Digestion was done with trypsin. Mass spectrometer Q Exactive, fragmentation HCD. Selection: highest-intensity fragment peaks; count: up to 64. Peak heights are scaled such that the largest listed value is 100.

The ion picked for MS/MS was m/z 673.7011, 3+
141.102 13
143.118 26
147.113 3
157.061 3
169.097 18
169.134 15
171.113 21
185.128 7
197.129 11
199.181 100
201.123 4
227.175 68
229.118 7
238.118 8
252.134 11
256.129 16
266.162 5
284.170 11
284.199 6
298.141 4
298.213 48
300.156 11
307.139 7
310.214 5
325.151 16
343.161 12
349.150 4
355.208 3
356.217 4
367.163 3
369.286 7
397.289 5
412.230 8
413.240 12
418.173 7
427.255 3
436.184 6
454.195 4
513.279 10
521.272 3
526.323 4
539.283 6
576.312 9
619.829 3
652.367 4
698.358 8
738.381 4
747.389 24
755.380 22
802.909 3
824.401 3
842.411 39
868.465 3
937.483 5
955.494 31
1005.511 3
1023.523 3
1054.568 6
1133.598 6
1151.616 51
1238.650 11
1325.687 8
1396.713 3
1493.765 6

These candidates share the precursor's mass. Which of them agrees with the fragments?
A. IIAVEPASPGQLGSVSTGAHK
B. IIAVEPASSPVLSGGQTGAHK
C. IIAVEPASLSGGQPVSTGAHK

Choose B, IIAVEPASSPVLSGGQTGAHK. Matching the b and y ions to the spectrum gives 15 for A, 21 for B and 15 for C.

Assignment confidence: high, 99%
Fragment matches: y1 at 147.113, y2 at 284.170, y3 at 355.208, y4 at 412.230, y5 at 513.279, y7 at 698.358, y8 at 755.380, y9 at 842.411, y10 at 955.494, y11 at 1054.568, y12 at 1151.616, y12++ at 576.312, y13 at 1238.650, y13++ at 619.829, y14 at 1325.687, y15 at 1396.713, y16 at 1493.765, y16++ at 747.389, b2 at 227.175, b3 at 298.213, b5 at 526.323, y2-H2O at 266.162, y9-H2O at 824.401, y10-H2O at 937.483, y12-H2O at 1133.598, y16-H2O++ at 738.381, y17-H2O++ at 802.909, a2 at 199.181, int(PA-CO) at 141.102, int(AV-CO) at 143.118, int(PA) at 169.097, int(PV-CO) at 169.134, int(AV) at 171.113, int(IA) at 185.128, int(PV) at 197.129, int(LS) at 201.123, int(VE) at 229.118, int(PAS-H2O) at 238.118, int(PAS) at 256.129, int(IAV) at 284.199, int(EPA) at 298.141, int(AVE) at 300.156, int(PVL) at 310.214, int(PASS) at 343.161, int(IAVE) at 413.240, int(PASSPV) at 539.283